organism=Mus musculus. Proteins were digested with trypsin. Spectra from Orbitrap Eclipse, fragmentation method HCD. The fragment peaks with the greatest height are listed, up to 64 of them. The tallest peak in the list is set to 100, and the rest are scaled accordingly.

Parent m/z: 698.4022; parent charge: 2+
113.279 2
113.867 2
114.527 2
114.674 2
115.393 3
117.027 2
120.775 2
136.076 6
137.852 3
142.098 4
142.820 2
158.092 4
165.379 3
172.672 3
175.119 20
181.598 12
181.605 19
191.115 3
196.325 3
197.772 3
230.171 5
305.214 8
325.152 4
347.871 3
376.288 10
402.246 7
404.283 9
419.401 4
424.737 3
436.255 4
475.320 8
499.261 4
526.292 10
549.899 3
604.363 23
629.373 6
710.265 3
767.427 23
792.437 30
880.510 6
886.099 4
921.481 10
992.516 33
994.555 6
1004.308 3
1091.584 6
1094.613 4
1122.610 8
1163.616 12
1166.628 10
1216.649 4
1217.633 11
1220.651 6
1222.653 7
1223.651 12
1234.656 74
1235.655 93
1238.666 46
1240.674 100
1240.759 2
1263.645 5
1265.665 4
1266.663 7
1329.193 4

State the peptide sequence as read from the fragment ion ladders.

From precursor m/z 698.4022 and charge 2+, the neutral mass comes to 1394.790 Da.

y series | from C-terminus | start H2O + H+ (19.018):
y1 175.119: +156.101 = R
y ion 402.246: +227.127 = a gap consistent with A + R, or L/I + N, or Q + V
y ion 629.373: +227.127 = a gap consistent with A + R, or L/I + N, or Q + V
y ion 792.437: +163.064 = Y
y ion 921.481: +129.044 = E
y ion 992.516: +71.035 = A
Final y -> MH+: 403.28 = V with the terminal +304.21

b series, read from the N-terminus, starting from a proton (1.007):
b1 404.283: +403.276 = V with the terminal +304.21
b2 475.320: +71.037 = A
b3 604.363: +129.043 = E
b4 767.427: +163.064 = Y
b5 880.510: +113.083 = L/I
b6 994.555: +114.045 = N
b ion 1122.610: +128.055 = a gap consistent with Q, or A + G
Delta (MH+ - H2O - last b): 255.18 = a gap consistent with R + V

Joining the ladders at b 1122.610 and y 175.119: 99.08 = V

From these steps alone: [TMTpro]-VAEYLN{128.055}VR. L = Leu or Ile.

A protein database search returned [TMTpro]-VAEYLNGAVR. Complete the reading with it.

128.055: GA, 128.059 by calculation
Whole peptide: calculated 1394.784 Da, measured 1394.790.

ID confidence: near certain
Assignments: 992.516 y9, 792.437 y7, 767.427 b4, 604.363 b3, 175.119 y1, 921.481 y8, 376.288 a1, 404.283 b1, 475.320 b2, 1122.610 b8, 305.214 intact tag, 402.246 y4, 136.076 imm Y, 880.510 b5, 994.555 b6, 629.373 y6, 158.092 y1-17, 1094.613 a8, 499.261 y5-17